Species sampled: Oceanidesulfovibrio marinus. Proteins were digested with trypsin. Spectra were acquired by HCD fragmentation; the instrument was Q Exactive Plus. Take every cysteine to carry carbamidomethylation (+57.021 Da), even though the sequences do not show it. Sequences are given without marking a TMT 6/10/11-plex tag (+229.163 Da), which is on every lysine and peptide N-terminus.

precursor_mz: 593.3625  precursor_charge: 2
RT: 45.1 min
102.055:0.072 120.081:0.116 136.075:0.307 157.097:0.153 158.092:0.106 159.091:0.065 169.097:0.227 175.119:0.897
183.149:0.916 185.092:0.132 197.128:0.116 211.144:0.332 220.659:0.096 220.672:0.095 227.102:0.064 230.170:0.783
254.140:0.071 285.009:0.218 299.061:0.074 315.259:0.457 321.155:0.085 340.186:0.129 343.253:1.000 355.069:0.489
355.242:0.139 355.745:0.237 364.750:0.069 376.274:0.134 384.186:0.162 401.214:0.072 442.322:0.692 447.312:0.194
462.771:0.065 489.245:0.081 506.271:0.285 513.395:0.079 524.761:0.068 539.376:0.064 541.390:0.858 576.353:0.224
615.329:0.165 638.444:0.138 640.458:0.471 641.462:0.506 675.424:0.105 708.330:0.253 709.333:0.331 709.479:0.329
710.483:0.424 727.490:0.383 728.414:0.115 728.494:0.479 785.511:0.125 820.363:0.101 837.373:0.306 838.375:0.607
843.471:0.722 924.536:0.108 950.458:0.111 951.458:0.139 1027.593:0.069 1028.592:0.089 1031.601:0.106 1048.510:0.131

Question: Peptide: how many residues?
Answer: Residue count: 8.

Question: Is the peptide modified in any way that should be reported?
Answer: No, nothing to report.

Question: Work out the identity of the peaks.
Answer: 175.12 [y(1) +R], 401.21 [y(3) +PE], 843.47 [y(7)], 343.25 [b(1) +L], 539.38 [b(3) +PV], 638.44 [b(4) +V], 785.51 [b(5) +F], 158.09 [y(1)-NH3], 384.19 [y(3)-NH3], 728.41 [y(6)-H2O], 315.26 [a(1)], 102.06 [immonium E], 120.08 [immonium F], 230.17 [whole tag]

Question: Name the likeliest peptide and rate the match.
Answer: LPVVFPER - fairly high
Probable second peptide in the scan: LVVVSPIEDSPAYR/3 at m/z 592.00, with 442.32 [b(2)], 506.27 [y(4)], 541.39 [b(3)], 640.46 [b(4)], 708.33 [y(6)], 727.49 [b(5)], 837.37 [y(7)], 950.46 [y(8)]